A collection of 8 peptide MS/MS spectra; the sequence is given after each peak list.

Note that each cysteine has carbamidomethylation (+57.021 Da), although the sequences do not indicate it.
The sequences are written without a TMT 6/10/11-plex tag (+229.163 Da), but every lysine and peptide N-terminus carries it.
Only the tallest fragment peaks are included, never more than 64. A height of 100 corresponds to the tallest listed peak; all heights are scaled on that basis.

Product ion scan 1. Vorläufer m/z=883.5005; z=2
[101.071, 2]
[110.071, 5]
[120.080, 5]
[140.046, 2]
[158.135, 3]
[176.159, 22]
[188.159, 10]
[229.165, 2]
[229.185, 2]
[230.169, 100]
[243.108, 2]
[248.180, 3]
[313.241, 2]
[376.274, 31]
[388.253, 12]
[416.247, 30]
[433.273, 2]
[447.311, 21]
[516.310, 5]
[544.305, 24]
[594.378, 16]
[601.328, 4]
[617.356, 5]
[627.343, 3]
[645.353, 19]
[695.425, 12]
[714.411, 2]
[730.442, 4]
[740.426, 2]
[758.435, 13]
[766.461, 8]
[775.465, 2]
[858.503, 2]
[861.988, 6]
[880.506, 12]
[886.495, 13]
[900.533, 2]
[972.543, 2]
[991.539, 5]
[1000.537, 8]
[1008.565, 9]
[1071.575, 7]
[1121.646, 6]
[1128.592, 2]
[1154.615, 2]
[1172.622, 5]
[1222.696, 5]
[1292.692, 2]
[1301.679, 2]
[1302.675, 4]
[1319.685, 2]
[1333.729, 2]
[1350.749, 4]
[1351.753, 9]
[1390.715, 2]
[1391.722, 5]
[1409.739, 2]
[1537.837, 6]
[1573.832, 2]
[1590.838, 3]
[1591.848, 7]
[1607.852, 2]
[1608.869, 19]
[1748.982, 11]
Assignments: 376.274 y1 | 447.311 y2 | 594.378 y3 | 695.425 y4 | 766.461 y5 | 880.506 y6 | 1008.565 y7 | 1121.646 y8 | 1222.696 y9 | 1350.749 y10 | 416.247 b1 | 544.305 b2 | 645.353 b3 | 758.435 b4 | 886.495 b5 | 1000.537 b6 | 1071.575 b7 | 1172.622 b8 | 1319.685 b9 | 1390.715 b10 | 991.539 y7-NH3 | 1333.729 y10-NH3 | 627.343 b3-H2O | 740.426 b4-H2O | 1154.615 b8-H2O | 1301.679 b9-H2O | 388.253 a1 | 516.310 a2 | 617.356 a3 | 730.442 a4 | 858.503 a5 | 972.543 a6 | 243.108 internal-QN | 101.071 Q immonium | 120.080 F immonium | 230.169 cleaved tag
Candidate sequences: {"WQTLQNATFAK": "very high, 99%"}

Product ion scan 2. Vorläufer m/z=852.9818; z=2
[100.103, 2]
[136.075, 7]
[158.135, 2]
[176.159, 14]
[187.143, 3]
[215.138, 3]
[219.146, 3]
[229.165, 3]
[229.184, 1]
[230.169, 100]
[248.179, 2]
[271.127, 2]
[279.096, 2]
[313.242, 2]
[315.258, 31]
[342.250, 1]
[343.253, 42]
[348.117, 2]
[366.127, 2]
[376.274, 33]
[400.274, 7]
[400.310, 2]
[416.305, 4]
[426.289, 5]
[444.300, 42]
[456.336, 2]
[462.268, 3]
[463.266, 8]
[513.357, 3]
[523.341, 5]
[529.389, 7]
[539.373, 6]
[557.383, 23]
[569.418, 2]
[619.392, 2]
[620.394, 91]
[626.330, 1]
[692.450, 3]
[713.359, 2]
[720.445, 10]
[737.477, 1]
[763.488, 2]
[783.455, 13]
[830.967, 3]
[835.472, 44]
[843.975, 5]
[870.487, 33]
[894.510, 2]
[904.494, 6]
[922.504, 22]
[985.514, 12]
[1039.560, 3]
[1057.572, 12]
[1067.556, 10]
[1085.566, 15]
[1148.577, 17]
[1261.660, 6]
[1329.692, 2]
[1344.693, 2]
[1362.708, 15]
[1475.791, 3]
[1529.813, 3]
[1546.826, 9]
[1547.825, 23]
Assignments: 376.274 y1 | 523.341 y2 | 620.394 y3 | 783.455 y4 | 870.487 y5 | 985.514 y6 | 1148.577 y7 | 1261.660 y8 | 1362.708 y9 | 343.253 b1 | 444.300 b2 | 557.383 b3 | 720.445 b4 | 835.472 b5 | 922.504 b6 | 1085.566 b7 | 1329.692 b9 | 1344.693 y9-H2O | 426.289 b2-H2O | 539.373 b3-H2O | 904.494 b6-H2O | 1067.556 b7-H2O | 315.258 a1 | 416.305 a2 | 529.389 a3 | 692.450 a4 | 894.510 a6 | 1057.572 a7 | 843.975 parent-H2O²⁺ | 187.143 internal-TI-CO | 215.138 internal-TI | 279.096 internal-YD | 348.117 internal-YDS-H2O | 366.127 internal-YDS | 136.075 Y immonium | 230.169 cleaved tag
Candidate sequences: {"ITIYDSYPFK": "very high, 99%"}

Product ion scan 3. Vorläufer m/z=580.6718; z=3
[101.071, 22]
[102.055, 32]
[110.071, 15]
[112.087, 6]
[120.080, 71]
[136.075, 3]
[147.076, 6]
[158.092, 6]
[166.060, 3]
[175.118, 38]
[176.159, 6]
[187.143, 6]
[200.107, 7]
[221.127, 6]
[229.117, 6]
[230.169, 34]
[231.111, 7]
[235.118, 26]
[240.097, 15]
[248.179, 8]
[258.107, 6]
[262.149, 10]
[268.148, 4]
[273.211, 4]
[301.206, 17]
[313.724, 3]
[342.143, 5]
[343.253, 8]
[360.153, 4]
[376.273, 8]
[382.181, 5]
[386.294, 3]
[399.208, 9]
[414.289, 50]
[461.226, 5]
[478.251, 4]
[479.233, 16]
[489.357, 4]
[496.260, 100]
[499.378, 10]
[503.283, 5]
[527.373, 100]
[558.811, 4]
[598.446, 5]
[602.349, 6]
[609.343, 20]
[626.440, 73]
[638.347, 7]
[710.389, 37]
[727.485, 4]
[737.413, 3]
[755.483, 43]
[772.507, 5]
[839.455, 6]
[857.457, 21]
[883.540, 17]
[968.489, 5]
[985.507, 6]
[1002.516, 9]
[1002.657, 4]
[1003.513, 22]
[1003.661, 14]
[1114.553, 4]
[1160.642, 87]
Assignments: 175.118 y1 | 262.149 y2 | 399.208 y3 | 200.107 y3²⁺ | 496.260 y4 | 609.343 y5 | 710.389 y6 | 857.457 y7 | 985.507 y8 | 1114.553 y9 | 301.206 b1 | 414.289 b2 | 527.373 b3 | 626.440 b4 | 755.483 b5 | 883.540 b6 | 158.092 y1-NH3 | 382.181 y3-NH3 | 478.251 y4-H2O | 479.233 y4-NH3 | 839.455 y7-H2O | 968.489 y8-NH3 | 273.211 a1 | 386.294 a2 | 499.378 a3 | 598.446 a4 | 727.485 a5 | 229.117 internal-VE | 235.118 internal-PH | 240.097 internal-EQ-H2O | 258.107 internal-EQ | 101.071 Q immonium | 102.055 E immonium | 110.071 H immonium | 112.087 R-NH3 immonium | 120.080 F immonium | 230.169 cleaved tag
Candidate sequences: {"ALLVEQFTLPHSR": "very high, 99%"}

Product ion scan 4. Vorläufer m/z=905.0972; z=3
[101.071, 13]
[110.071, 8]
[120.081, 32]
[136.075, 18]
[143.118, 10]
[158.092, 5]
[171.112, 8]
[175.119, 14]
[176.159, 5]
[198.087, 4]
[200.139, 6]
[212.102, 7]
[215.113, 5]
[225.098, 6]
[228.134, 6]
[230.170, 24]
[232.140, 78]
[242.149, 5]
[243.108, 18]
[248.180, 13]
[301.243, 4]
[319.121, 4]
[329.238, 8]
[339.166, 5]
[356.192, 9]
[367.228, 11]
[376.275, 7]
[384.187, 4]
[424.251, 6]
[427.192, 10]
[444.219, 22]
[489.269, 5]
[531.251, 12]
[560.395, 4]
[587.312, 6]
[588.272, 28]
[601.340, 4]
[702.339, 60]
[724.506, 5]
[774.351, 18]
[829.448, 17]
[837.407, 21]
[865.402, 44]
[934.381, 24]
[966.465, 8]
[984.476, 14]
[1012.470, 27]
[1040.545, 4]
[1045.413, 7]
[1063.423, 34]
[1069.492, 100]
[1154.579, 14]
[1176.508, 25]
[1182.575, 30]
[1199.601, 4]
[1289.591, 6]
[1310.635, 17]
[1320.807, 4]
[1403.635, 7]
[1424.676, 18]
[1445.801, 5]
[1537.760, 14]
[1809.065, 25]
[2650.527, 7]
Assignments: 175.119 y1 | 232.140 y2 | 444.219 y4 | 531.251 y5 | 588.272 y6 | 774.351 y7 | 934.381 y8 | 1063.423 y9 | 1176.508 y10 | 1289.591 y11 | 1403.635 y12 | 367.228 b1 | 424.251 b2 | 587.312 b3 | 702.339 b4 | 865.402 b5 | 1012.470 b6 | 1069.492 b7 | 1182.575 b8 | 1310.635 b9 | 1424.676 b10 | 1537.760 b11 | 158.092 y1-NH3 | 215.113 y2-NH3 | 427.192 y4-NH3 | 1045.413 y9-H2O | 837.407 a5 | 984.476 a6 | 1154.579 a8 | 143.118 internal-GI-CO | 171.112 internal-GI | 200.139 internal-NL-CO | 228.134 internal-NL | 242.149 internal-IQ | 243.108 internal-QN | 356.192 internal-IQN | 101.071 Q immonium | 110.071 H immonium | 120.081 F immonium | 136.075 Y immonium | 230.170 cleaved tag
Candidate sequences: {"HGYDYFGIQNLIECWGSPDGR": "very high, 99%"}

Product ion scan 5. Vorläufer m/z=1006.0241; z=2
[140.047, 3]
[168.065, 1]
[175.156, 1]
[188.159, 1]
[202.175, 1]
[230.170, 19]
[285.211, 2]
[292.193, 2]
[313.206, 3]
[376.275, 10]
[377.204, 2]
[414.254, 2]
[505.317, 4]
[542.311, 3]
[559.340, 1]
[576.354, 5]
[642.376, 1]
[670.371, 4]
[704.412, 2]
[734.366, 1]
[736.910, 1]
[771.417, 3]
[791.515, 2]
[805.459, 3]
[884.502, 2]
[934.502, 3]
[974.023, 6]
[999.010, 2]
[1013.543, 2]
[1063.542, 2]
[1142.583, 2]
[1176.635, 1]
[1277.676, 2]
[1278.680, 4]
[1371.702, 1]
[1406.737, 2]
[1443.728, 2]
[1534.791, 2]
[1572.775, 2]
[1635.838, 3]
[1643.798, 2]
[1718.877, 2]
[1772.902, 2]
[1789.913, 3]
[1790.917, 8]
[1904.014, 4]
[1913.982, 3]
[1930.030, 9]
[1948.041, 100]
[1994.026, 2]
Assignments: 376.275 y1 | 505.317 y2 | 576.354 y3 | 704.412 y4 | 805.459 y5 | 934.502 y6 | 1063.542 y7 | 1176.635 y8 | 1277.676 y9 | 377.204 b1 | 734.366 b4 | 414.254 b2-CH4SO | 542.311 b3-CH4SO | 670.371 b4-CH4SO | 771.417 b5-CH4SO | 884.502 b6-CH4SO | 1013.543 b7-CH4SO | 1142.583 b8-CH4SO | 974.023 parent-CH4SO²⁺ | 230.170 cleaved tag
Candidate sequences: {"M[+15.9949]TQQTLEETQAEK": "high, 90%"}

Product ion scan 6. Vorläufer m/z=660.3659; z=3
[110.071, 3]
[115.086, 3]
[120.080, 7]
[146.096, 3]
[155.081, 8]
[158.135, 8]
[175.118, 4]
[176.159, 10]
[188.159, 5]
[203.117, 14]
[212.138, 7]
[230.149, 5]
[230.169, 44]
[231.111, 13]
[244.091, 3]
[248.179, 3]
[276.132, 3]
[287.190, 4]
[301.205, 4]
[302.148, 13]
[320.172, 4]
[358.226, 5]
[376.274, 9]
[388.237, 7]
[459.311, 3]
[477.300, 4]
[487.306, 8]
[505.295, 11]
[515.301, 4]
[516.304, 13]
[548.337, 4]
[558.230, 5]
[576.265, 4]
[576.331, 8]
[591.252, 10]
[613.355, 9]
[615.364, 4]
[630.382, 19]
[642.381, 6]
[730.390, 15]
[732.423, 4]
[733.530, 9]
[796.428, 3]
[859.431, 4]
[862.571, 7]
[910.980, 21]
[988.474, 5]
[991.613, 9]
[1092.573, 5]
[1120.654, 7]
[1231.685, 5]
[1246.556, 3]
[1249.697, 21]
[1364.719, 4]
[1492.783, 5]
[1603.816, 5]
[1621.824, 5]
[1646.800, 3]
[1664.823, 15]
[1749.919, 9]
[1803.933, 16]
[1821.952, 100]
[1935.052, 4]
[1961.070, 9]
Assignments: 376.274 y1 | 733.530 y2 | 862.571 y3 | 991.613 y4 | 1120.654 y5 | 1249.697 y6 | 1364.719 y7 | 1492.783 y8 | 796.428 y9²⁺ | 287.190 b1 | 388.237 b2 | 487.306 b3 | 615.364 b4 | 730.390 b5 | 859.431 b6 | 988.474 b7 | 1246.556 b9 | 1603.816 b10 | 1231.685 y6-H2O | 459.311 a3 | 230.169 cleaved tag
Candidate sequences: {"GTVQDEEEEKK": "very high, 99%"}

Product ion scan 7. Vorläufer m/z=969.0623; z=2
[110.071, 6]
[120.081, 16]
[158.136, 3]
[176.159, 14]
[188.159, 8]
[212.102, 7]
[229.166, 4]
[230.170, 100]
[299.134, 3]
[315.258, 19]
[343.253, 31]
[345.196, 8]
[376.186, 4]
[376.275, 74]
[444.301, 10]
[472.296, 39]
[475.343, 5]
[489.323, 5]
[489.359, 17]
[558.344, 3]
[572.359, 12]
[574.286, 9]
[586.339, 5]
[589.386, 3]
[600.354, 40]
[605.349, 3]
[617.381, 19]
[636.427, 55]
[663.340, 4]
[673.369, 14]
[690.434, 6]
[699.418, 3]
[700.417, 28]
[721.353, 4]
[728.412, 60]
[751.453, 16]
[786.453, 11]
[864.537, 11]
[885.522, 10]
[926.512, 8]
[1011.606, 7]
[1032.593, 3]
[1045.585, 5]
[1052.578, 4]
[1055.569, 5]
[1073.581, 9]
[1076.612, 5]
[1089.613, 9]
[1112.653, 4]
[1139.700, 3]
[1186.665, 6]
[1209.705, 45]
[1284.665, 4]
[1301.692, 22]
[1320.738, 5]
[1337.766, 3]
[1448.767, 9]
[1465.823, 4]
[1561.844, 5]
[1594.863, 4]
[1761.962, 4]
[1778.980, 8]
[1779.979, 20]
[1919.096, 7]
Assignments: 376.275 y1 | 489.359 y2 | 636.427 y3 | 751.453 y4 | 864.537 y5 | 1011.606 y6 | 1112.653 y7 | 1209.705 y8 | 1337.766 y9 | 1465.823 y10 | 1594.863 y11 | 343.253 b1 | 472.296 b2 | 600.354 b3 | 728.412 b4 | 926.512 b6 | 1073.581 b7 | 1186.665 b8 | 1301.692 b9 | 1448.767 b10 | 1561.844 b11 | 1320.738 y9-NH3 | 1055.569 b7-H2O | 1284.665 b9-NH3 | 315.258 a1 | 444.301 a2 | 572.359 a3 | 700.417 a4 | 1045.585 a7 | 376.186 internal-FLD | 574.286 internal-PTFLD | 721.353 internal-PTFLDF | 120.081 F immonium | 230.170 cleaved tag
Candidate sequences: {"LEQQPTFLDFIK": "very high, 99%"}

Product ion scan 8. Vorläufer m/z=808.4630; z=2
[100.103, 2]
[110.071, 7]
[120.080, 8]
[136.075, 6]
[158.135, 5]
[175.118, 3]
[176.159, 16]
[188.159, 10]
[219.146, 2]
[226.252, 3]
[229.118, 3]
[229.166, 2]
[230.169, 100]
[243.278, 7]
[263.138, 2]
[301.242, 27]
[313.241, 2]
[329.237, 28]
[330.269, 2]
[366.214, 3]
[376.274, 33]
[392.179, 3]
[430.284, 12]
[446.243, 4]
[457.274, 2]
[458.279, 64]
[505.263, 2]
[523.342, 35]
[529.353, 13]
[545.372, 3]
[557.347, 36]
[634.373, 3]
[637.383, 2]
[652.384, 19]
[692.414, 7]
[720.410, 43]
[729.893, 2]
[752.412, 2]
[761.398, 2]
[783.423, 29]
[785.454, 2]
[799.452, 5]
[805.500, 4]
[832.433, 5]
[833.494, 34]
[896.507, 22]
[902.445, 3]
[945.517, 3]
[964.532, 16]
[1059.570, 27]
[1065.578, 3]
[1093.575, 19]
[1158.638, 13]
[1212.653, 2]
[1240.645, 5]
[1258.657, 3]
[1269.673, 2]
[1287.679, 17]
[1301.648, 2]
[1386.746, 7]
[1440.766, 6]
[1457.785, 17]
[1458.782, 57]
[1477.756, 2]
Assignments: 376.274 y1 | 523.342 y2 | 652.384 y3 | 783.423 y4 | 896.507 y5 | 1059.570 y6 | 1158.638 y7 | 1287.679 y8 | 329.237 b1 | 458.279 b2 | 557.347 b3 | 720.410 b4 | 833.494 b5 | 964.532 b6 | 1093.575 b7 | 1240.645 b8 | 634.373 y3-H2O | 1269.673 y8-H2O | 301.242 a1 | 430.284 a2 | 529.353 a3 | 692.414 a4 | 805.500 a5 | 1065.578 a7 | 1212.653 a8 | 799.452 parent-H2O²⁺ | 229.118 internal-EV | 263.138 internal-VY | 392.179 internal-EVY | 505.263 internal-EVYL | 120.080 F immonium | 136.075 Y immonium | 230.169 cleaved tag
Candidate sequences: {"VEVYLMEFK": "very high, 99%"}

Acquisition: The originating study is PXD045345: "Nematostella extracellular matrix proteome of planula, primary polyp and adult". Source species: Nematostella vectensis. Proteins were cut into peptides with trypsin. Data were collected on Q Exactive.